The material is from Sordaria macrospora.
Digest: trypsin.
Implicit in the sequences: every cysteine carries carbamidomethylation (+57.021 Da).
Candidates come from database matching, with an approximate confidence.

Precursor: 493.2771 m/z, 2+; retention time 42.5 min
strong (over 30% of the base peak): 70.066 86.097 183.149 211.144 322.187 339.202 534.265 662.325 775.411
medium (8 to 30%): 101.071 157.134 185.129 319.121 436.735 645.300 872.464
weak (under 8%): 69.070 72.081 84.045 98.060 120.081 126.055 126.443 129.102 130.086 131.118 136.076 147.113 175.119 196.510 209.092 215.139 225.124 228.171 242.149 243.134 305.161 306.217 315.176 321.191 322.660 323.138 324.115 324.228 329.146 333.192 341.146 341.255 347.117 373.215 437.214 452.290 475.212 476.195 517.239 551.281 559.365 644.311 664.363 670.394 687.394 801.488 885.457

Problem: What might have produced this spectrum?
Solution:
  IPIQPDFR [secure, 99%]

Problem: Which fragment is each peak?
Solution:
y1 175.12
y2 322.19
y3 437.21
y4 534.27
y5 662.33
y6 775.41
y7 872.46
y7^2 436.74
b2 211.14
b3 324.23
b4 452.29
b6 664.36
y2-NH3 305.16
y4-NH3 517.24
y5-H2O 644.31
y5-NH3 645.30
y5-H2O^2 322.66
b3-H2O 306.22
a2 183.15
int. IQ 242.15
int. PIQ 339.20
int. QPD 341.15
int. PIQPD 551.28
immonium P 70.07
immonium Q-NH3 84.05
immonium L/I 86.10
immonium Q 101.07
immonium F 120.08

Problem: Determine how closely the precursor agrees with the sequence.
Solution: The m/z calculates to 493.2769, so the error is +0.4 ppm.

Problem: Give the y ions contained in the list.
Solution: y1, y2, y3, y4, y5, y6 and y7.